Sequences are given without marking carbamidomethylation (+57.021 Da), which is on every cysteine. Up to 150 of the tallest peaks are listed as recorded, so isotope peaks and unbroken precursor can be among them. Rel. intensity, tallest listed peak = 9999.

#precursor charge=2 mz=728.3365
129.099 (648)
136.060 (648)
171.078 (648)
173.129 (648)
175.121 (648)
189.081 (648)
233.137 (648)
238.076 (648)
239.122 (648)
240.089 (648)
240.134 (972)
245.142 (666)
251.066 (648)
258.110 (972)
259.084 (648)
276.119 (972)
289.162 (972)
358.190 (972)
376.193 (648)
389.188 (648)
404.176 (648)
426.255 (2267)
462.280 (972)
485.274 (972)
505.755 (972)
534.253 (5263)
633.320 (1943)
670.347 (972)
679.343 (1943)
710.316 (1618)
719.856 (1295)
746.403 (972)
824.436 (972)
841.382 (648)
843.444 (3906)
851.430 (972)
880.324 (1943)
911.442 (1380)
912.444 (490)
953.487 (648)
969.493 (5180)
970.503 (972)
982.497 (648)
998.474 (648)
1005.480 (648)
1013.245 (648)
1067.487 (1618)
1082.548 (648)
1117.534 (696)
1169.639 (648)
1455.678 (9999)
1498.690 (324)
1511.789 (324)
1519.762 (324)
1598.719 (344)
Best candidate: STSLGS(ph)PIVGGMNR (prob. 99%)
Mods: phosphorylation on S6 | Chemical formula: C56H99N18O23PS | Calculated monoisotopic mass: 1454.6589 Da | Error: -0.3 ppm | Explained intensity: 54% | Bond coverage: 8 of 13 | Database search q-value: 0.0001 | Neutral mass: 1454.658 Da
Peaks accounted for:
mz,ion
1455.678,parent
534.253,y5
969.493,y10-H3PO4
843.444,y8
633.320,y6
679.343,parent-H3PO4²⁺
1067.487,y10
258.110,b3-H2O
276.119,b3
289.162,y2
746.403,y7
824.436,b9-H3PO4
970.503,y10-H3PO4 iso1
171.078,b2-H2O
175.121,y1
1169.639,y12-H3PO4

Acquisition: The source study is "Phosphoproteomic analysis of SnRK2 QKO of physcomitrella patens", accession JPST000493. Recorded for this sample: organism: Physcomitrella patens. The enzyme used for digestion was trypsin. Measured on TripleTOF 5600.